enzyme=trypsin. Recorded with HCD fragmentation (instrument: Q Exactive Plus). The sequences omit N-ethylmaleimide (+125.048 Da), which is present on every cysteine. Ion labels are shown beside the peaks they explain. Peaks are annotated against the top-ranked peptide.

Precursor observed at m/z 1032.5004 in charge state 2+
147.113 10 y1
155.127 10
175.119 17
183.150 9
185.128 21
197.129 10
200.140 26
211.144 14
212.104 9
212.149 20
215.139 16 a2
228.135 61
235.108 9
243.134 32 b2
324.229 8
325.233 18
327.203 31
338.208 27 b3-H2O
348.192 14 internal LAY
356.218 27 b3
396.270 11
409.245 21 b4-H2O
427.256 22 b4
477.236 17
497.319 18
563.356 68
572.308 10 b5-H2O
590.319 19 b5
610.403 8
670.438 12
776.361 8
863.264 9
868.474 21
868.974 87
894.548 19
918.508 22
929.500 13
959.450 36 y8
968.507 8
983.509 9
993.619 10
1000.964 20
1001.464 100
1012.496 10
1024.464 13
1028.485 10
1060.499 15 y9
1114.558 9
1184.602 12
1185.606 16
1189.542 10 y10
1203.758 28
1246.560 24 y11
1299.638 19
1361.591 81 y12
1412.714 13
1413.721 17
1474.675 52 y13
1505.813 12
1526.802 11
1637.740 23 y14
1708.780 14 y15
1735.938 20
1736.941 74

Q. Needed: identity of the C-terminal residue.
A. Lysine, i.e. K.

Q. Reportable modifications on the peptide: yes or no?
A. Yes. Present: deamidation on N7.

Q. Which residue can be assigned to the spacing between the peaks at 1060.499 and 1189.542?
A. It works out to 129.043, which fits glutamate (E) (residue mass 129.043).

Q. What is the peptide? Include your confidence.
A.
1. ELLAYLN[+0.9840]GETPTCASIDK, probability 99%

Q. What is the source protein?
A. Hyrax (hyx, Q9VHI1), residues 93 to 110.

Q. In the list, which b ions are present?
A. b2, b3, b4 and b5.